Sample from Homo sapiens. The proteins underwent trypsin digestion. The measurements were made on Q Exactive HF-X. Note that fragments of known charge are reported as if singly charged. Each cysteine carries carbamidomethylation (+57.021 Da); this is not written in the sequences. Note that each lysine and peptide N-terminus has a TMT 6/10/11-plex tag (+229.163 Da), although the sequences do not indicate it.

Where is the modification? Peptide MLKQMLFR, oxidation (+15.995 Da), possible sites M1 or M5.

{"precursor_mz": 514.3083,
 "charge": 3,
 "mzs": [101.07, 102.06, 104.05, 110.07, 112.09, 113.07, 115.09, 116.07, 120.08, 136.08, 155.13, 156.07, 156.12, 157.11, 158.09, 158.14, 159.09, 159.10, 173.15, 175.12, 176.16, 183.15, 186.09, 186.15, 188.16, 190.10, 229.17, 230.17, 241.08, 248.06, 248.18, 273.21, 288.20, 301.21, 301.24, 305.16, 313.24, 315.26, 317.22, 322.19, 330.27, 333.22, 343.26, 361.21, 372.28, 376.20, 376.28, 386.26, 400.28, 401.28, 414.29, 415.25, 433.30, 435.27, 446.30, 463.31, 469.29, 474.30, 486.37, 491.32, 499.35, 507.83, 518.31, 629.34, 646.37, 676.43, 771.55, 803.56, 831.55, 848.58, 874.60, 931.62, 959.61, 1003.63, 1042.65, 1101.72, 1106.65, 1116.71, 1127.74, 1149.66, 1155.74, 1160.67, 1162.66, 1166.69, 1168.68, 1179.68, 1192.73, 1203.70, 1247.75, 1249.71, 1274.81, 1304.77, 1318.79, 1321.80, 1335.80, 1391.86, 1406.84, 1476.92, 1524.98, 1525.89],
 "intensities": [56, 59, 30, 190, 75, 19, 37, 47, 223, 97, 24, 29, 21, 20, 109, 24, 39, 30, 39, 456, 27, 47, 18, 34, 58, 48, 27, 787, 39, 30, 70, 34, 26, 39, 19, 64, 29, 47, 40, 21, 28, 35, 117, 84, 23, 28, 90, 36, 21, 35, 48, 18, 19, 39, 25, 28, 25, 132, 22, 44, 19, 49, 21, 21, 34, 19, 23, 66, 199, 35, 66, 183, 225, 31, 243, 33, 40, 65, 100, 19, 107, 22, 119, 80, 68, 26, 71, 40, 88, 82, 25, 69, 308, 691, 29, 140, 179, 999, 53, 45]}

The peptide is MLKQM(ox)LFR; the site is M5. b2 at 474.30, b3 at 831.55 and b4 at 959.61 can be explained by M5 but not by M1.

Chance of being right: 99%
Peak identities: [(175.12, "y1 +R"), (322.19, "y2 +F"), (435.27, "y3 +L"), (361.21, "b1 +M"), (474.30, "b2 +L"), (831.55, "b3 +K"), (959.61, "b4 +Q"), (1106.65, "b5 +M(ox)"), (157.11, "y1-18"), (158.09, "y1-17"), (305.16, "y2-17"), (518.31, "y4-64"), (646.37, "y5-64"), (1003.63, "y6-64"), (1116.71, "y7-64"), (1042.65, "b5-64"), (1155.74, "b6-64"), (333.22, "a1"), (446.30, "a2"), (803.56, "a3"), (931.62, "a4"), (101.07, "Imm-Q"), (104.05, "Imm-M"), (112.09, "Imm-R-17"), (120.08, "Imm-F"), (230.17, "tag ion")]